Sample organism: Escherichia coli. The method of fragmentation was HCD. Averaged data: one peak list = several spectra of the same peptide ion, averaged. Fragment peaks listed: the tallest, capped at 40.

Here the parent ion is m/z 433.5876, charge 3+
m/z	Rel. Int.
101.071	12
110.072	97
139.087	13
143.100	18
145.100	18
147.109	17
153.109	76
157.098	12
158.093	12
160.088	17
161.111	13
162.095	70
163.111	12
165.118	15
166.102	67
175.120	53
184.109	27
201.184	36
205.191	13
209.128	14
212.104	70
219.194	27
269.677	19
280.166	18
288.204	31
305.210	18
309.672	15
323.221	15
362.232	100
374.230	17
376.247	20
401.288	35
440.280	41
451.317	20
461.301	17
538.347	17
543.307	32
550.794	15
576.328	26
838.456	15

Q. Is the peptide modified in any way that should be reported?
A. The answer is yes: an iTRAQ 8-plex tag on the N-terminus and deamidation on N3.

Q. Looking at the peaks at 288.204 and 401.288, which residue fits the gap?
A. It works out to 113.084, which fits leucine or isoleucine (L/I) (residue mass 113.084).

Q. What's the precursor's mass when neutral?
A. Mass (neutral) 1297.741 Da, computed as (m/z − 1.00728) × 3.

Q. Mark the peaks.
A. 175.120 [y1 +R], 288.204 [y2 +I], 401.288 [y3 +I], 538.347 [y4 +H], 269.677 [y4^2], 838.456 [y7 +N(deam)AN], 362.232 [b1 +(itraq8)-G], 461.301 [b2 +V], 576.328 [b3 +N(deam)], 158.093 [y1-17], 110.072 [immonium H], 305.210 [cleaved tag]

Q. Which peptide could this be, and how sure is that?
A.
- (itraq8)-GVN(deam)ANHIIR: 90%
- (itraq8)-GVNAN(deam)HIIR: 5%
Localization is not certain.

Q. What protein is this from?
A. Glycerol kinase (glpK, P0A6F3), residues 371 to 379.